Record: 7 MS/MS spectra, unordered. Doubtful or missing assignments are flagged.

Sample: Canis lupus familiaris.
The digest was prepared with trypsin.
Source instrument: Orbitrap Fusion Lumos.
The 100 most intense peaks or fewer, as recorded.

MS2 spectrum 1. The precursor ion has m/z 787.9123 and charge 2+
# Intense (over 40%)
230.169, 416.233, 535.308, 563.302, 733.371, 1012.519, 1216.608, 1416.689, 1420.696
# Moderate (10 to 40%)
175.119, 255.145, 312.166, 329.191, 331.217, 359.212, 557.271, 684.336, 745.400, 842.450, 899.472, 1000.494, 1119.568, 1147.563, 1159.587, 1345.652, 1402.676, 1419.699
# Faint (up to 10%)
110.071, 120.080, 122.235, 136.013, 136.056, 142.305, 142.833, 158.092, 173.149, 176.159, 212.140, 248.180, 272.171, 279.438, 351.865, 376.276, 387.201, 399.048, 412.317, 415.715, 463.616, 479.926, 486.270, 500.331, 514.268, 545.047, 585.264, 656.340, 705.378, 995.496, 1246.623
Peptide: [TMT6plex]-EGFP[Oxidation]GPP[Oxidation]GFVGPR (prob. 0.75); else something else (prob. 0.25)
Neutral mass: 1573.810 Da
Labelled peaks: 175.119 (y1), 272.171 (y2), 329.191 (y3), 745.400 (y7), 842.450 (y8), 899.472 (y9), 1012.519 (y10), 1159.587 (y11), 1216.608 (y12), 359.212 (b1), 416.233 (b2), 563.302 (b3), 733.371 (b5), 1000.494 (b8), 1147.563 (b9), 1246.623 (b10), 158.092 (y1-NH3), 255.145 (y2-NH3), 312.166 (y3-NH3), 995.496 (y10-NH3), 331.217 (a1), 535.308 (a3), 705.378 (a5), 1119.568 (a9), 514.268 (int. PP[Oxidation]GFV), 585.264 (int. P[Oxidation]GPP[Oxidation]GF), 120.080 (F immonium), 230.169 (cleaved tag)

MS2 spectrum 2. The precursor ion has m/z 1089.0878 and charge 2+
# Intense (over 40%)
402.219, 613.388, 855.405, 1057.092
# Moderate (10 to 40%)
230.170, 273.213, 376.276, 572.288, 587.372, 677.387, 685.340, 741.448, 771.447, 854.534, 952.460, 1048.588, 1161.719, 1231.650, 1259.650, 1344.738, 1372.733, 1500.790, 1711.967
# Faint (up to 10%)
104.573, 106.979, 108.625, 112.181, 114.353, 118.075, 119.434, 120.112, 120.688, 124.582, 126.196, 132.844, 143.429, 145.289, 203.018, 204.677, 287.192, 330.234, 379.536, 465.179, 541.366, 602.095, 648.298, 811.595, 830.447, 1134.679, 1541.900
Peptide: [TMT6plex]-GDP[Oxidation]GP[Oxidation]P[Oxidation]GPPPIIQP[Oxidation]GMK[TMT6plex] (prob. 0.55); else [TMT6plex]-GDP[Oxidation]GP[Oxidation]P[Oxidation]GPPPIIQPGM[Oxidation]K[TMT6plex] (prob. 0.20); else something else (prob. 0.25)
Neutral mass: 2176.161 Da
Labelled peaks (best match): 376.276 (y1), 677.387 (y4), 287.192 (b1), 402.219 (b2), 572.288 (b4), 685.340 (b5), 855.405 (b7), 952.460 (b8), 1259.650 (b11), 1372.733 (b12), 1500.790 (b13), 1231.650 (a11), 1344.738 (a12), 230.170 (cleaved tag)

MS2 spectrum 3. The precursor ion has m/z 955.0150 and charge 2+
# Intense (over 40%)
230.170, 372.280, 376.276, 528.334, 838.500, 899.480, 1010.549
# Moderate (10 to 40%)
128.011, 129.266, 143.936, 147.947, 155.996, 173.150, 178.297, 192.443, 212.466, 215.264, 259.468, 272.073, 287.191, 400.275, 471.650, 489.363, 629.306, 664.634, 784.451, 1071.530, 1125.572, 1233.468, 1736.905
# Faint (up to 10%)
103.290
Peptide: [TMT6plex]-GLQQQN[Deamidated]GDWYLK[TMT6plex] (prob. 0.99)
Mods: a TMT 6/10/11-plex tag on the N-terminus, deamidation on N6 and a TMT 6/10/11-plex tag on K12
Monoisotopic mass: 1908.0147 Da
Neutral mass: 1908.015 Da
Labelled peaks: 376.276 (y1), 489.363 (y2), 838.500 (y4), 1010.549 (y6), 1125.572 (y7), 287.191 (b1), 400.275 (b2), 528.334 (b3), 784.451 (b5), 899.480 (b6), 1071.530 (b8), 372.280 (a2), 230.170 (cleaved tag)

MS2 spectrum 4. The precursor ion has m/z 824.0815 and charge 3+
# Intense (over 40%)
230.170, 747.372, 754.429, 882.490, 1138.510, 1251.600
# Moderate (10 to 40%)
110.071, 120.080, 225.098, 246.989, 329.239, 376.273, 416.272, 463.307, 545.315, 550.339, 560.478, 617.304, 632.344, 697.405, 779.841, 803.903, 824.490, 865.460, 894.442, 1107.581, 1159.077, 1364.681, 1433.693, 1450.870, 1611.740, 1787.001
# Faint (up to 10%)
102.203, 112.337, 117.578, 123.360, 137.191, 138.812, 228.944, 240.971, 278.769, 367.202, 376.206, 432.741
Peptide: [TMT6plex]-VSESDFEDLLSHQGFSSK[TMT6plex] (prob. 0.90)
Mods: a TMT 6/10/11-plex tag on the N-terminus and a TMT 6/10/11-plex tag on K18
Monoisotopic mass: 2469.2429 Da
Neutral mass: 2469.223 Da
Labelled peaks: 376.273 (y1), 463.307 (y2), 550.339 (y3), 697.405 (y4), 754.429 (y5), 882.490 (y6), 329.239 (b1), 416.272 (b2), 545.315 (b3), 632.344 (b4), 747.372 (b5), 894.442 (b6), 1138.510 (b8), 1251.600 (b9), 1364.681 (b10), 865.460 (y6-NH3), 432.741 (y6-H2O++), 1433.693 (b11-H2O), 225.098 (int. SH), 110.071 (H immonium), 120.080 (F immonium), 230.170 (cleaved tag)

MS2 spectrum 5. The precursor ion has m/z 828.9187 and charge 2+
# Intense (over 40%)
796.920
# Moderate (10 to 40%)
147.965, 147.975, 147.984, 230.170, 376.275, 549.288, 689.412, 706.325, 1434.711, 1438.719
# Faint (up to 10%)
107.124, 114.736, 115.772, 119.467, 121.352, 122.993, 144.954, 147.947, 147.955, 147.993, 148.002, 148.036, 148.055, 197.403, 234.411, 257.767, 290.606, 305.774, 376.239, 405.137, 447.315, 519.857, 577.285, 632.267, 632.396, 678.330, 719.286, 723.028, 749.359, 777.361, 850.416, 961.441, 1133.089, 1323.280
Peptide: [TMT6plex]-EW[Dioxidation]EATM[Oxidation]ANAK[TMT6plex] (prob. 0.90)
Mods: a TMT 6/10/11-plex tag on the N-terminus, dioxidation on W2, oxidation on M6 and a TMT 6/10/11-plex tag on K10
Monoisotopic mass: 1655.8231 Da
Neutral mass: 1655.823 Da
Labelled peaks: 376.275 (y1), 447.315 (y2), 632.396 (y4), 577.285 (b2), 706.325 (b3), 777.361 (b4), 549.288 (a2), 678.330 (a3), 796.920 (precursor-CH4SO++), 230.170 (cleaved tag)

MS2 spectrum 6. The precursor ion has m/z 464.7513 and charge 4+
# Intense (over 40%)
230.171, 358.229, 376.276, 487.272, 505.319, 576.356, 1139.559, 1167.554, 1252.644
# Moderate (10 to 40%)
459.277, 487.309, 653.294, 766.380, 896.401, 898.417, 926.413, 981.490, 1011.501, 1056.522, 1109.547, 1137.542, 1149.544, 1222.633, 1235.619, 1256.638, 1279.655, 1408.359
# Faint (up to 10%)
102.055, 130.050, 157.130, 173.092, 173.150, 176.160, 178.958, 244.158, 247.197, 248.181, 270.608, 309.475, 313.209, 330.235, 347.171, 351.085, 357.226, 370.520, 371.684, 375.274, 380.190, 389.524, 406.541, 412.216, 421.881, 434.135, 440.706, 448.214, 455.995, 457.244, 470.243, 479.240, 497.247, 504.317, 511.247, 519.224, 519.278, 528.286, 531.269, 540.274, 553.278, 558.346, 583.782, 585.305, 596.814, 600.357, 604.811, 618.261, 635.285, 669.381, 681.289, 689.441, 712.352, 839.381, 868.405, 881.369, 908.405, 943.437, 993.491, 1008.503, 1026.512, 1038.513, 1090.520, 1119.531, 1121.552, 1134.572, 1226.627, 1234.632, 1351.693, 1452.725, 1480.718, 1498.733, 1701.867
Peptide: unknown
Neutral mass: 1854.976 Da

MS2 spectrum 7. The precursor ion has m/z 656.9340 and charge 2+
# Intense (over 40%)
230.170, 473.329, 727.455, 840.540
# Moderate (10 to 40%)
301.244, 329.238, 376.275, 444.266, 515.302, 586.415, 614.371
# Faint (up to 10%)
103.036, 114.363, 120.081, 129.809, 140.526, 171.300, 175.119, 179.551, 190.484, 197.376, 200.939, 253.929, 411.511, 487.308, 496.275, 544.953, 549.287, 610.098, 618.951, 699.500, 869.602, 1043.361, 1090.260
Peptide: [TMT6plex]-VDAVLIPK[TMT6plex] (prob. 0.90)
Mods: a TMT 6/10/11-plex tag on the N-terminus and a TMT 6/10/11-plex tag on K8
Monoisotopic mass: 1311.8532 Da
Neutral mass: 1311.853 Da
Labelled peaks: 376.275 (y1), 473.329 (y2), 586.415 (y3), 699.500 (y4), 869.602 (y6), 329.238 (b1), 444.266 (b2), 515.302 (b3), 614.371 (b4), 727.455 (b5), 840.540 (b6), 301.244 (a1), 487.308 (a3), 230.170 (cleaved tag)